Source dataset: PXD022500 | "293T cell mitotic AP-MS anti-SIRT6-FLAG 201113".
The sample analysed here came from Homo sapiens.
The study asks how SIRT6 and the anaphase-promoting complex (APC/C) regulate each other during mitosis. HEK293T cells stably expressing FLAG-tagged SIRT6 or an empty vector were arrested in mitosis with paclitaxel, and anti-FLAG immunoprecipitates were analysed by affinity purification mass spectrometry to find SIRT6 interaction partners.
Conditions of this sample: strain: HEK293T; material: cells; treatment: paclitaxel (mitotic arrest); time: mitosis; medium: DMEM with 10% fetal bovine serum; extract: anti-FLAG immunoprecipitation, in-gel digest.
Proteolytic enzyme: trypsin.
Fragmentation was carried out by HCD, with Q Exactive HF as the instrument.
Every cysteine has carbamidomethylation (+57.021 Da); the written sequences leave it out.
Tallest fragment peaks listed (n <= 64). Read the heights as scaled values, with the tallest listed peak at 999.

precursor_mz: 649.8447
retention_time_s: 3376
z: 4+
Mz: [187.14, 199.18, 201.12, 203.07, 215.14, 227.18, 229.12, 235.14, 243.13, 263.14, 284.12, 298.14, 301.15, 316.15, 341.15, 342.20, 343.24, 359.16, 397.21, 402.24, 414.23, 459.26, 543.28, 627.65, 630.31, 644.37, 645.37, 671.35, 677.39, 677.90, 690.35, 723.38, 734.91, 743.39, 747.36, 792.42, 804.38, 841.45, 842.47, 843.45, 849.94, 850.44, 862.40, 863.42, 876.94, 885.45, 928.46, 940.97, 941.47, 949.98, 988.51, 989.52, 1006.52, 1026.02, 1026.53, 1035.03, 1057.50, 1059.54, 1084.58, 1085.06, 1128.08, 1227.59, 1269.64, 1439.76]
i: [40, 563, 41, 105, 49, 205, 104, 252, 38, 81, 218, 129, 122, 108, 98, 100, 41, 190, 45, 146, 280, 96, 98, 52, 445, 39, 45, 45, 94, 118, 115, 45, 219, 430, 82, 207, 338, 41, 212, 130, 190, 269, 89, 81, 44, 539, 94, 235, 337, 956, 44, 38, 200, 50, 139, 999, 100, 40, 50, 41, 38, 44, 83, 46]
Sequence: ILDSVGIEADDDRLNKVISELN(-17.03)GK 0.75
Peak labels: [(199.18, "a(2)"), (201.12, "internal IS"), (203.07, "internal DS"), (215.14, "internal IE-CO"), (227.18, "b(2)"), (229.12, "internal LD"), (243.13, "internal IE"), (263.14, "y(5)-H2O++"), (284.12, "y(3)-NH3"), (298.14, "internal LDS-H2O"), (301.15, "y(3)"), (316.15, "internal LDS"), (342.20, "b(3)"), (359.16, "internal DSVG"), (397.21, "y(4)-NH3"), (414.23, "y(4)"), (543.28, "y(5)"), (630.31, "y(6)"), (671.35, "y(18)+++"), (677.39, "y(12)++"), (677.90, "y(12)++ iso1"), (690.35, "y(19)+++"), (723.38, "y(20)+++"), (734.91, "y(13)++"), (743.39, "y(7)"), (792.42, "y(14)++"), (842.47, "y(8)"), (849.94, "y(15)++"), (850.44, "y(15)++ iso1"), (876.94, "y(16)-NH3++"), (885.45, "y(16)++"), (940.97, "y(17)-H2O++"), (941.47, "y(17)-NH3++"), (949.98, "y(17)++"), (1006.52, "y(18)++"), (1026.02, "y(19)-H2O++"), (1035.03, "y(19)++"), (1128.08, "y(21)++")]